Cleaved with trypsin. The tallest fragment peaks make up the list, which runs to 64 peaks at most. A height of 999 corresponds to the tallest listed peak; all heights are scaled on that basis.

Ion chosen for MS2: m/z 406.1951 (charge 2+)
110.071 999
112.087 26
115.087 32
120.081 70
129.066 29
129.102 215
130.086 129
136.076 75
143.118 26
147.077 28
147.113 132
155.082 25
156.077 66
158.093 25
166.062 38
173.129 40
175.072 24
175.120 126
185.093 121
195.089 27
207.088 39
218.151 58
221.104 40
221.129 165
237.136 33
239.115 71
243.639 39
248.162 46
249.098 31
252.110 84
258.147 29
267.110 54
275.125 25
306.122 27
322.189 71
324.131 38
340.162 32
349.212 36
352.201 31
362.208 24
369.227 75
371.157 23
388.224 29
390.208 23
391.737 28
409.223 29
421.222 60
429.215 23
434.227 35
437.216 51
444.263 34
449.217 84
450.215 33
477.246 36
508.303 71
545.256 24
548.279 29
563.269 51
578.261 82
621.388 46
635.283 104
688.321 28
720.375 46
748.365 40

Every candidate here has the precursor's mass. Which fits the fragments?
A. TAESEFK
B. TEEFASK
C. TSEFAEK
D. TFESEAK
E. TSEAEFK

It is D, TFESEAK.

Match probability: 95%
Interpreted peaks: 147.113 [y1] | 218.151 [y2] | 434.227 [y4] | 563.269 [y5] | 129.102 [y1-H2O] | 130.086 [y1-NH3] | 545.256 [y5-H2O] | 221.129 [a2] | 120.081 [imm. F]